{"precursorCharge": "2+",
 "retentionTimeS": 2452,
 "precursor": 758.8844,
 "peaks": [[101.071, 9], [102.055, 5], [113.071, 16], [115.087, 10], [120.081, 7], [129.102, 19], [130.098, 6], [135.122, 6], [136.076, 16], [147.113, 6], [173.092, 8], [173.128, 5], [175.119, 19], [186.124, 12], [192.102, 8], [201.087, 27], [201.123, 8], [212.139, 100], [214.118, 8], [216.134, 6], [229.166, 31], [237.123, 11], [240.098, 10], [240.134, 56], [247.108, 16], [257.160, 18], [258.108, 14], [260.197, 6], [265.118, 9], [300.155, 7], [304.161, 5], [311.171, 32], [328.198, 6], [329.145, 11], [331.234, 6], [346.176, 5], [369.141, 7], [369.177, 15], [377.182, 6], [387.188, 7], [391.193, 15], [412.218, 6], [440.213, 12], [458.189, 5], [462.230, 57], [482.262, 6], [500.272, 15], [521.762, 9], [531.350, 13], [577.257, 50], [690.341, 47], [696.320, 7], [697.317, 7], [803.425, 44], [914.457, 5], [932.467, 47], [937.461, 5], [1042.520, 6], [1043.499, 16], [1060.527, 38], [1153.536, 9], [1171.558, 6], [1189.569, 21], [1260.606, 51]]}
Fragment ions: y_1 at 175.12; y_2 at 304.16; y_3 at 391.19; y_4 at 462.23; y_5 at 577.26; y_6 at 690.34; y_7 at 803.43; y_8 at 932.47; y_9 at 1060.53; y_10 at 1189.57; y_11 at 1260.61; b_2 at 257.16; b_3 at 328.20; y_8-H2O at 914.46; y_9-H2O at 1042.52; y_9-NH3 at 1043.50; y_9-H2O++ at 521.76; y_10-H2O at 1171.56; b_2-NH3 at 240.13; b_3-NH3 at 311.17; b_4-NH3 at 440.21; b_6-NH3 at 697.32; a_1 at 130.10; a_2 at 229.17; AE-CO internal at 173.09; AE internal at 201.09; EQ-H2O internal at 240.10; EQ internal at 258.11; VAE internal at 300.16; AEQ internal at 329.15; LDAS internal at 387.19; AEQE internal at 458.19; Q immonium at 101.07; E immonium at 102.06
Leading candidate: R[Deamidated]VAEQELLDASER
Posterior probability: 90%
Molecular formula: C62H105N19O25
Backbone bonds with an ion: 11 of 12
Organism: Mus musculus

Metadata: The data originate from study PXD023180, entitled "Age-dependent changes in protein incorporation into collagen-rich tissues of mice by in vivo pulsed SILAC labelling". organism=Mus musculus. Sample conditions: treatment: pulsed SILAC heavy lysine diet. The proteins were cleaved with trypsin. MS2 fragmentation method: HCD.